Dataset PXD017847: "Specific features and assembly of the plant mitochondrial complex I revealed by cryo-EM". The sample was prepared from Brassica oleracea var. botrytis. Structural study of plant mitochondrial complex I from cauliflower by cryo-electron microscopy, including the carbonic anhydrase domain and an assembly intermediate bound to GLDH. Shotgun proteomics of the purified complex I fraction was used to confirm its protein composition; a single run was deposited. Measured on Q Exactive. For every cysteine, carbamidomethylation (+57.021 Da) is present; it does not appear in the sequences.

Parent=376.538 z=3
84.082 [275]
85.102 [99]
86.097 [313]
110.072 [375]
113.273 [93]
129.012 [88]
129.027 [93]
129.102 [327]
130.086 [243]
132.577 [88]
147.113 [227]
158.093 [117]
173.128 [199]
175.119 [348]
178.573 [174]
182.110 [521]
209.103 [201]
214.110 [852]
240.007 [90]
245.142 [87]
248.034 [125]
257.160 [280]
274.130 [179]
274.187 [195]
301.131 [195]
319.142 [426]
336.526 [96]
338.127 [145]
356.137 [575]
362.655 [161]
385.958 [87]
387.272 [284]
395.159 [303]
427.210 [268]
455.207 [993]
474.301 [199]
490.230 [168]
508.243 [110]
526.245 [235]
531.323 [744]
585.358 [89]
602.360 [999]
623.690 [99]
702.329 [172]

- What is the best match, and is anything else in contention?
  HAM(ox)VASGALVR - firm, 99%

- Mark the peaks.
  immonium L/I at 86.097, immonium H at 110.072, y1-NH3 at 158.093, y1 at 175.119, b3++ at 178.573, b2 at 209.103, y2-NH3 at 257.160, y2 at 274.187, b3-H2O at 338.127, b3 at 356.137, y3 at 387.272, a4 at 427.210, b4 at 455.207, b5 at 526.245, y6 at 602.360

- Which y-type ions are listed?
  y1, y2, y3 and y6.

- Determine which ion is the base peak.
  The peak at m/z 602.360 comes from y6, that is, the last 6 residues (SGALVR), charge 1+.